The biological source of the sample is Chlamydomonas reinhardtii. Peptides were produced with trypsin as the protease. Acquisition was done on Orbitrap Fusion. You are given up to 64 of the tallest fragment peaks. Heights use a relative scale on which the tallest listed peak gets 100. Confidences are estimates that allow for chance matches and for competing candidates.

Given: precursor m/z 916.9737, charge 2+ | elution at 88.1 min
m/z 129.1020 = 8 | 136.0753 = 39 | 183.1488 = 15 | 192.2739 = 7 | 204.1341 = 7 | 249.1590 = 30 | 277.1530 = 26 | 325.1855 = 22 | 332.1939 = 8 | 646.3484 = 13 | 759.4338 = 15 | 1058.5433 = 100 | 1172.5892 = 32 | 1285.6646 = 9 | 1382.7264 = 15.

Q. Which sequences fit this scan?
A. YLSSPINPSDINTVQGK
Posterior probability: 99%

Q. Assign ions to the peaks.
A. 129.1020 y1-H2O, 136.0753 Y immonium, 204.1341 y2, 249.1590 a2, 277.1530 b2, 325.1855 PIN internal, 332.1939 y3, 646.3484 y6, 759.4338 y7, 1058.5433 y10, 1172.5892 y11, 1285.6646 y12, 1382.7264 y13

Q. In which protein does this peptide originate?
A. enoyl-[acyl-carrier-protein] reductase (CHLRE_01g035350v5, A0A2K3E708), residues 45 to 61.

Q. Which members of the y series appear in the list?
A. y2, y3, y6, y7, y10, y11, y12 and y13.

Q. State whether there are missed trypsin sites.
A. None.

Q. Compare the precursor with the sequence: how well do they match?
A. Error in ppm: +0.7 (calculated m/z 916.9731).